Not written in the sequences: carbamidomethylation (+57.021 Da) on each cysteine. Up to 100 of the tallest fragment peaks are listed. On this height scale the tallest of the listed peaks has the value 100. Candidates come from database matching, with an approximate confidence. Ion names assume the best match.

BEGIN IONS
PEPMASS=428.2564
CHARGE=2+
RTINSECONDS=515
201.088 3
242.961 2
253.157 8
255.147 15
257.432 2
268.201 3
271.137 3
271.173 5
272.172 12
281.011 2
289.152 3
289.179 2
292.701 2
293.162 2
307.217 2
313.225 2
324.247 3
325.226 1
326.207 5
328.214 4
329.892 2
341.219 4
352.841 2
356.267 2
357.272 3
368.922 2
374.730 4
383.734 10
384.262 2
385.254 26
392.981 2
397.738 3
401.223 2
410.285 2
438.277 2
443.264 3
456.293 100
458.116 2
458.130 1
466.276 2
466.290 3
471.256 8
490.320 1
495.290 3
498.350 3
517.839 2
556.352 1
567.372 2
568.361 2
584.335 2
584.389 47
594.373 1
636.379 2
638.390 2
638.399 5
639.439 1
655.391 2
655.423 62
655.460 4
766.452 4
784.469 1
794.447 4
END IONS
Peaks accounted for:
mz,ion
272.17,y2
385.25,y3
456.29,y4
584.39,y5
292.70,y5++
655.42,y6
328.21,y6++
784.47,y7
201.09,b2
471.26,b5
584.34,b6
255.15,y2-NH3
567.37,y5-NH3
638.40,y6-NH3
766.45,y7-H2O
383.73,y7-H2O++
443.26,a5
313.23,int(KAL)
384.26,int(AKAL)
Proposed sequence: AEAKALPR 0.99
PTMs: none
Share of listed intensity explained: 74%
Protein: Large ribosomal subunit protein uL5 (rplE, Q57CS0)
Species: Brucella abortus
Residues the ladder does not order: P7-R8

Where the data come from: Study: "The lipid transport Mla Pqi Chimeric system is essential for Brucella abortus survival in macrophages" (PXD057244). Sample: Brucella abortus. The sample: material: cell lysate; extract: Strep-tag affinity pull-down of MpcA (MagStrep XT beads). Digestion protease: trypsin. The peptides were measured on timsTOF Pro.